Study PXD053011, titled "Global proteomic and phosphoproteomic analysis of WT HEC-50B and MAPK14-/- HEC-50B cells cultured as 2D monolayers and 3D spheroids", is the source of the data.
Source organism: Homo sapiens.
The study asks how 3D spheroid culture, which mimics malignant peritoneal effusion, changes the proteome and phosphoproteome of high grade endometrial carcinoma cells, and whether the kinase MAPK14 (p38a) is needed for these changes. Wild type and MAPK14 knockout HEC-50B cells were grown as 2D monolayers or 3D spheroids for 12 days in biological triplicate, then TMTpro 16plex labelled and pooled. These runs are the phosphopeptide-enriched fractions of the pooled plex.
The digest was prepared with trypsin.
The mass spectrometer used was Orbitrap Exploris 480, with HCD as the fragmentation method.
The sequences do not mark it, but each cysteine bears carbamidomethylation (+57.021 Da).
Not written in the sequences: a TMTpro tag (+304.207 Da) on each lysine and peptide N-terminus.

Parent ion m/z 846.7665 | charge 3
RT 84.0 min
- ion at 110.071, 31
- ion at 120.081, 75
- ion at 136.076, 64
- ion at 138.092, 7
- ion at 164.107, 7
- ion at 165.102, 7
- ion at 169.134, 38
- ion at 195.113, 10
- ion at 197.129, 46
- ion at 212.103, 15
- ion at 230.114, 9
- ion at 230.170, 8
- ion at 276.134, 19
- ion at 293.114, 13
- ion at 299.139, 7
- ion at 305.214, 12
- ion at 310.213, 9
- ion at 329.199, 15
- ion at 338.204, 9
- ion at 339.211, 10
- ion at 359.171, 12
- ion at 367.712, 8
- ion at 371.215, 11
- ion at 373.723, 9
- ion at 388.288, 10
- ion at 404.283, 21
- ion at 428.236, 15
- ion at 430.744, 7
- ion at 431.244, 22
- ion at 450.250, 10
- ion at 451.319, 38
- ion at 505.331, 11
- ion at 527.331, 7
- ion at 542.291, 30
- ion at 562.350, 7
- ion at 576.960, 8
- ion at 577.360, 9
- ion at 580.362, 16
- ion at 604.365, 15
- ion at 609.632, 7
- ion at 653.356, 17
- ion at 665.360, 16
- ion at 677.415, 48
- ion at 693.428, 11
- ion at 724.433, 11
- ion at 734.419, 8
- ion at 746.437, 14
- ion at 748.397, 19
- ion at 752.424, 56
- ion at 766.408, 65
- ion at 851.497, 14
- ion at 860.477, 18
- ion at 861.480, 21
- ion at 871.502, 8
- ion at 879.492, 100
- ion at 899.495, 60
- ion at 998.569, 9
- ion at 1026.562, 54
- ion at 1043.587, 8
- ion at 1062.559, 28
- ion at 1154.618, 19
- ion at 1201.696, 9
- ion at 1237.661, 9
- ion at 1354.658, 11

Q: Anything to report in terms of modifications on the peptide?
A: Modified: yes (phosphorylation on S12).

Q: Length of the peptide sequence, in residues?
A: It has 15 residues.

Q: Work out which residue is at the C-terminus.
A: K, lysine.

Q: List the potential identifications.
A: NFSVFYYEILNS[+79.9663]PEK - very high, 99%

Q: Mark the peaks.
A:
120.081,Imm-F
136.076,Imm-Y
305.214,cleaved tag
339.211,y3²⁺
373.723,y4-H3PO4²⁺
430.744,y5-H3PO4²⁺
451.319,y1
562.350,y2-H2O
580.362,y2
653.356,b3
677.415,y3
724.433,a4
734.419,b4-H2O
746.437,y4-H3PO4
752.424,b4
860.477,y5-H3PO4
871.502,a5
899.495,b5
1062.559,b6
1354.658,b8

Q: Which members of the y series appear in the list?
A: y1, y2 and y3.

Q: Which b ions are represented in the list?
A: b3, b4, b5, b6 and b8.

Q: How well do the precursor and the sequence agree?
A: Calc. m/z 846.7653, error +1.4 ppm.